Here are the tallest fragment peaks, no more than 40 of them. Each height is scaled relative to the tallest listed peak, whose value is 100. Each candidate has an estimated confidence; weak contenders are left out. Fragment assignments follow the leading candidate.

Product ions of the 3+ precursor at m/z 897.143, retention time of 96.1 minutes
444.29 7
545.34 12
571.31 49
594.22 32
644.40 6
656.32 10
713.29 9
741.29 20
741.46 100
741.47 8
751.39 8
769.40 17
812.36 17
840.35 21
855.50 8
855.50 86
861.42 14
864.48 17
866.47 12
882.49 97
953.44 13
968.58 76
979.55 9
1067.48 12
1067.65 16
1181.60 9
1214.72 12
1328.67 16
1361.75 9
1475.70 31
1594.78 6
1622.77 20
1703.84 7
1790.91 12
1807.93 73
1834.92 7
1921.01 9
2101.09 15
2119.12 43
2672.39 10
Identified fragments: 741.46 (y7), 882.49 (b8), 855.50 (y8), 968.58 (y9), 1807.93 (y16), 571.31 (b5), 2119.12 (y19), 594.22 (internal PSDFM[Oxidation]), 1475.70 (b13), 741.29 (internal PSDFM[Oxidation]F), 1622.77 (b14), 769.40 (b7), 864.48 (b8-H2O), 1328.67 (b12), 1067.65 (y10), 2101.09 (y19-H2O), 545.34 (y5), 1214.72 (y11), 1790.91 (y16-NH3), 1921.01 (y17), 979.55 (b9), 1181.60 (b11), 1361.75 (y12), 751.39 (b7-H2O), 1703.84 (b15-H2O), 1834.92 (b16), 444.29 (y4), 1594.78 (a14), 644.40 (y6)
Assignment: LISQEPTLPSDFM[Oxidation]FVINPVTGVIR
Certainty: confident, 99%
Other possibilities: none
Matched intensity: 86%; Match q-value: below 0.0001

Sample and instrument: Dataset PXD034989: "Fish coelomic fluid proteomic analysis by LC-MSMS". Digest: trypsin. Instrument | timsTOF Pro.